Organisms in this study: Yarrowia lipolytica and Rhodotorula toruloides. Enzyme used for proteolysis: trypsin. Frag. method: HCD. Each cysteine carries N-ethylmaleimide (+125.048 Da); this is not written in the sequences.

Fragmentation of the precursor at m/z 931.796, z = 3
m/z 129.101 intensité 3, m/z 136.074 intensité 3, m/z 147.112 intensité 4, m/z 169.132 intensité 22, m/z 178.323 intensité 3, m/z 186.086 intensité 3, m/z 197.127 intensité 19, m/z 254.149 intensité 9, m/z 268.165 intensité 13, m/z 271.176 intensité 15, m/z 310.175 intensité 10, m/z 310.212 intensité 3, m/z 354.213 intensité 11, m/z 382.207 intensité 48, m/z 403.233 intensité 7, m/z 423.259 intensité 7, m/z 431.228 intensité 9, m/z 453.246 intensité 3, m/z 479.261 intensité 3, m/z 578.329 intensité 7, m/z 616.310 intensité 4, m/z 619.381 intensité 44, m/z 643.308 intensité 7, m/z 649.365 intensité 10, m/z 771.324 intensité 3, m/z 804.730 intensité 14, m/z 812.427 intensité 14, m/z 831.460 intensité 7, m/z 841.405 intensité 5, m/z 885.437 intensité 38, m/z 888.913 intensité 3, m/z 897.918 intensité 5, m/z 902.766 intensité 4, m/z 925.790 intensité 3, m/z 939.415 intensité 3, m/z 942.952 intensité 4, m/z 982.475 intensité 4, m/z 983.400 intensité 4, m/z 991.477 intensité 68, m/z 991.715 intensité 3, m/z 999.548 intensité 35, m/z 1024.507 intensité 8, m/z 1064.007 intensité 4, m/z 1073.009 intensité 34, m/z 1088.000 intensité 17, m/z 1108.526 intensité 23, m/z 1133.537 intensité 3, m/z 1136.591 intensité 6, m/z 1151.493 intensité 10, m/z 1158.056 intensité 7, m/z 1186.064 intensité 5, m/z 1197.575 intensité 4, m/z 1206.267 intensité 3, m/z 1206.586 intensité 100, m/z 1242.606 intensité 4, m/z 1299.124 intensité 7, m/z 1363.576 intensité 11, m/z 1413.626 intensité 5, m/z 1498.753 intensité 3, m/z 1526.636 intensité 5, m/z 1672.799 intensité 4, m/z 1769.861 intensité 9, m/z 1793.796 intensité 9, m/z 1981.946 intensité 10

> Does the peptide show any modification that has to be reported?
None to report.

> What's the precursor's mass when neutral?
2792.366 Da. Working: subtract the proton mass 1.00728 from the m/z, then multiply by 3.

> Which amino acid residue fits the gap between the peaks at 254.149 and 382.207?
Gap: 128.058 | Match: glutamine (Q) | Residue mass: 128.059

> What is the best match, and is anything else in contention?
PVGQPVAYPDPSSSSSTHPAPDPVLYK (99%)

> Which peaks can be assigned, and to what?
129.101 is y1-H2O | 136.074 is Imm-Y | 147.112 is y1 | 169.132 is a2 | 186.086 is internal GQ | 197.127 is b2 | 254.149 is b3 | 268.165 is internal PVA | 310.175 is y2 | 310.212 is internal PVL | 354.213 is a4 | 382.207 is b4 | 423.259 is y3 | 431.228 is internal PVAY | 479.261 is b5 | 578.329 is b6 | 619.381 is y5 | 643.308 is internal PVAYPD | 649.365 is b7 | 812.427 is b8 | 831.460 is y7 | 885.437 is y17^2+ | 888.913 is b18-H2O^2+ | 897.918 is b18^2+ | 925.790 is precursor-H2O^3+ | 942.952 is y18^2+ | 982.475 is y19-H2O^2+ | 991.477 is y19^2+ | 999.548 is y9 | 1024.507 is b10 | 1064.007 is y20-H2O^2+ | 1073.009 is y20^2+ | 1088.000 is b22^2+ | 1108.526 is y21^2+ | 1158.056 is y22^2+ | 1186.064 is b24^2+ | 1197.575 is y23-H2O^2+ | 1206.586 is y23^2+ | 1242.606 is b25^2+ | 1299.124 is y25^2+ | 1498.753 is y14 | 1672.799 is y16 | 1769.861 is y17 | 1981.946 is y19

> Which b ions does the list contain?
b2, b3, b4, b5, b6, b7, b8, b10, b18, b22, b24 and b25.